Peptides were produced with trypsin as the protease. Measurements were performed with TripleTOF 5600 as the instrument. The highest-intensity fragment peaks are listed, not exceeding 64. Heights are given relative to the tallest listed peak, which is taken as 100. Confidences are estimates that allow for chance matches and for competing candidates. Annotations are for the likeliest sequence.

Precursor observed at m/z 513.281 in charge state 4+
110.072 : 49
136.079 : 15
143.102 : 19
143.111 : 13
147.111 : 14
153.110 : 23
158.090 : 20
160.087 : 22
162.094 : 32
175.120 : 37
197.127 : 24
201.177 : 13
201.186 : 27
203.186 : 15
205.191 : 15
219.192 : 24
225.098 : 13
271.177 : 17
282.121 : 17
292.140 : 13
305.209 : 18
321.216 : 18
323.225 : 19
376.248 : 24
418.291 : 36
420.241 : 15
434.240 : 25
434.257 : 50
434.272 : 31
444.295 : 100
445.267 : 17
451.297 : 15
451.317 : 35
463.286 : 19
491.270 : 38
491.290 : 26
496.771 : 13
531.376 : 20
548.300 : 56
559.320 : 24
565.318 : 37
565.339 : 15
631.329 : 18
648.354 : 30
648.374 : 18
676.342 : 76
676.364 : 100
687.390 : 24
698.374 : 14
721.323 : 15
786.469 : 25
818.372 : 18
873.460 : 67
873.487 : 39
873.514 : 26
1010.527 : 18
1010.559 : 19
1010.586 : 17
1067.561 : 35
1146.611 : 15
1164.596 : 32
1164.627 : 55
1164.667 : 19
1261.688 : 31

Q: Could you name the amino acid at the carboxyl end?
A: R = arginine.

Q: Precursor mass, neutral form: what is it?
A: 2049.095 Da = 4 × (m/z − 1.00728).

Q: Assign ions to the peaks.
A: 175.120 = y1 +R; 444.295 = y4 +GVL; 559.320 = y5 +D; 687.390 = y6 +Q; 873.487 = y8 +SV; 1010.527 = y9 +H; 1067.561 = y10 +G; 1164.627 = y11 +P; 1261.688 = y12 +P; 631.329 = y12 2+; 434.257 = b1 +[iTRAQ8plex]-E; 491.270 = b2 +G; 548.300 = b3 +G; 676.364 = b4 +Q; 158.090 = y1-NH3; 271.177 = y2-NH3; 496.771 = y9-H2O 2+; 1146.611 = y11-H2O; 463.286 = a2; 225.098 = HS internal; 282.121 = GHS internal; 292.140 = PGH internal; 110.072 = immonium H

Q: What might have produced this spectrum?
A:
1. [iTRAQ8plex]-EGGQLPPGHSVQDGVLR	confident, 99%